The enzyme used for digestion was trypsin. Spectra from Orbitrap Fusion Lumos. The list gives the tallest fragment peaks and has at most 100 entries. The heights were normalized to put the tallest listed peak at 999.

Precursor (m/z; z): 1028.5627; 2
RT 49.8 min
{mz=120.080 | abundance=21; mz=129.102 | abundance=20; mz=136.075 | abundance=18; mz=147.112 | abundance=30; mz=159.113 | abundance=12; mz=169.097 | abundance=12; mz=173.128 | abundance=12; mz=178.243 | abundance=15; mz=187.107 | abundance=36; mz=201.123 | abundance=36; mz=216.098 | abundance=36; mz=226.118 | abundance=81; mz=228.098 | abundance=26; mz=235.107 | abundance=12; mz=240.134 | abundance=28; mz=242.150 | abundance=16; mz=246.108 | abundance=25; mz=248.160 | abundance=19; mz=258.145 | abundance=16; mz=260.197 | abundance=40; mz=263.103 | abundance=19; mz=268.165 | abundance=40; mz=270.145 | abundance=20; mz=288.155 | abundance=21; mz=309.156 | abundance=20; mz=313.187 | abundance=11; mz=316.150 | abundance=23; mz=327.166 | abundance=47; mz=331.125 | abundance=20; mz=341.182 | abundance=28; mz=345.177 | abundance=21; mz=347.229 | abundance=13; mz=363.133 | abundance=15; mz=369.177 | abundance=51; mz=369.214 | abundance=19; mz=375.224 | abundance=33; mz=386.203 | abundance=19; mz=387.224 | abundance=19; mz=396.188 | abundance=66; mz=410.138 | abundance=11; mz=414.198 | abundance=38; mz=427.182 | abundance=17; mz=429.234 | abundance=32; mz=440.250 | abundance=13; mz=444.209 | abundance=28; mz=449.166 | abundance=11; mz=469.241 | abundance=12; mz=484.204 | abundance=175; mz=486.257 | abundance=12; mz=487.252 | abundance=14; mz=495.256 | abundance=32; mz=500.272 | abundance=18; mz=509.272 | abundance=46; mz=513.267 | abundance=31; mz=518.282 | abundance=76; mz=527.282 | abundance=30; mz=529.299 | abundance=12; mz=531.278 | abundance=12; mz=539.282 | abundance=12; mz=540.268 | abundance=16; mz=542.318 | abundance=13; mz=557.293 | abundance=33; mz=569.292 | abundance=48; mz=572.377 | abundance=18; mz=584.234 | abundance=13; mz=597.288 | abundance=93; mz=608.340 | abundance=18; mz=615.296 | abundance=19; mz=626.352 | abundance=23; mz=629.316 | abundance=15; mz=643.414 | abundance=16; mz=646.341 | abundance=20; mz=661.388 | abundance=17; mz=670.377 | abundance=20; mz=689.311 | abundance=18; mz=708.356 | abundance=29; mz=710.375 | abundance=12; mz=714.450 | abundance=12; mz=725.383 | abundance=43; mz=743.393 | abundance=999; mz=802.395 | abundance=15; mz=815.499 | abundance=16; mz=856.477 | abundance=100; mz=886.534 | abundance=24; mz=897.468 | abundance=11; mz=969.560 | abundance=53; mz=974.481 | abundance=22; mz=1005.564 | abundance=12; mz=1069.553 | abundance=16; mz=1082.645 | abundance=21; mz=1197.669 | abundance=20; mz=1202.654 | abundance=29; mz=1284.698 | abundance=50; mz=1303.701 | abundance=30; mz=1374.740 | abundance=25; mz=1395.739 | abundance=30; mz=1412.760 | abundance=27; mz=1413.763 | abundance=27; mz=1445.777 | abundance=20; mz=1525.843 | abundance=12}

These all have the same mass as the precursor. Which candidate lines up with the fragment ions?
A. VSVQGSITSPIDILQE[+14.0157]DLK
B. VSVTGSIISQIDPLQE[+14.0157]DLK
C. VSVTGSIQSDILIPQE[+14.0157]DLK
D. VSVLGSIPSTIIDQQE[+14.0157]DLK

Answer: C (VSVTGSIQSDILIPQE[+14.0157]DLK). Ion types: b and y; matched: 8 for A, 11 for B, 17 for C and 6 for D.

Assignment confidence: very likely
Marked peaks: {"y1-H2O": 129.102, "y1": 147.112, "a2": 159.113, "b2-H2O": 169.097, "internal VT-CO": 173.128, "b2": 187.107, "internal VT": 201.123, "internal QS": 216.098, "internal PQ": 226.118, "internal TGS-H2O": 228.098, "internal VTG-H2O": 240.134, "internal IQ": 242.150, "internal TGS": 246.108, "internal VTG": 258.145, "y2": 260.197, "b3-H2O": 268.165, "internal SVT-H2O": 270.145, "internal SVT": 288.155, "internal SDI": 316.150, "internal QSD": 331.125, "internal SVTG": 345.177, "internal PQE[+14.0157]": 369.177, "b4-H2O": 369.214, "y3": 375.224, "internal GSIQ": 386.203, "b4": 387.224, "internal SDIL": 429.234, "internal IQSD": 444.209, "internal PQE[+14.0157]D": 484.204, "y4-H2O": 500.272, "b6-H2O": 513.267, "y4": 518.282, "b6": 531.278, "internal PQE[+14.0157]DL": 597.288, "b7-H2O": 626.352, "y5-NH3": 629.316, "y5": 646.341, "y6-H2O": 725.383, "y6": 743.393, "y7": 856.477, "y8": 969.560, "b10": 974.481, "b11-H2O": 1069.553, "y9": 1082.645, "y10": 1197.669, "y11": 1284.698, "y12-NH3": 1395.739, "y12": 1412.760, "y12 isotope": 1413.763, "y13": 1525.843}